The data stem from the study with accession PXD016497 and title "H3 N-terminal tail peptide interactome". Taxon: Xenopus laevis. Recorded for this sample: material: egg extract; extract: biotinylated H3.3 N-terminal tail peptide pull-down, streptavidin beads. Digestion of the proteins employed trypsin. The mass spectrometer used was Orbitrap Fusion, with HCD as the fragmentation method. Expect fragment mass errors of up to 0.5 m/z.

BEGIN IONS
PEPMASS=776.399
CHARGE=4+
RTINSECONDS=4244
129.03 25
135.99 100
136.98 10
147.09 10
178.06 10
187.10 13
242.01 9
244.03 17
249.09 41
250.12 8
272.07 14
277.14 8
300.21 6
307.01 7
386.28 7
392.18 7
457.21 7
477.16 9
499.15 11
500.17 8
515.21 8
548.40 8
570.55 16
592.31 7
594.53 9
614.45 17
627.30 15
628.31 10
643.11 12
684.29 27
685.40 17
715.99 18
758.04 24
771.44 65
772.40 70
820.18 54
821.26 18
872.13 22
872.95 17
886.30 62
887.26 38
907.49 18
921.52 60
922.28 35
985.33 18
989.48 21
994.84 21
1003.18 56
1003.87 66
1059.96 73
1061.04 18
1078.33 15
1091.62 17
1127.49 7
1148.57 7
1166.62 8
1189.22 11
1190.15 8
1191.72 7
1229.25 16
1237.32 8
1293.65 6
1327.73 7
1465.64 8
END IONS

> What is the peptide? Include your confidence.
HLRAQEIAMQNHLPCVYLVDSGGANLPR, 99%

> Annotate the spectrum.
immonium Y at 135.99, y2 at 272.07, y8²⁺ at 386.28, y4 at 499.15, y6 at 627.30, y7 at 684.29, y8 at 771.44, b14²⁺ at 820.18, b15²⁺ at 872.13, y9 at 886.30, y9 M+1 at 887.26, b16²⁺ at 921.52, y10 at 985.33, y27³⁺ at 989.48, b17²⁺ at 1003.18, b18²⁺ at 1059.96, b20²⁺ at 1166.62, b24-H2O²⁺ at 1293.65

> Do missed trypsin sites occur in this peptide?
Missed sites: 1, after R3.

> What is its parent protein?
Methylcrotonoyl-CoA carboxylase beta chain, mitochondrial (mccc2.S, A2VD97), residues 152 to 179; the same sequence is also encoded elsewhere (other genes: 3).

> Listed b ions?
b14, b15, b16, b17, b18 and b20.

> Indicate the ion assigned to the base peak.
The ion immonium Y gives the peak at m/z 135.99; it corresponds to the immonium ion of tyrosine.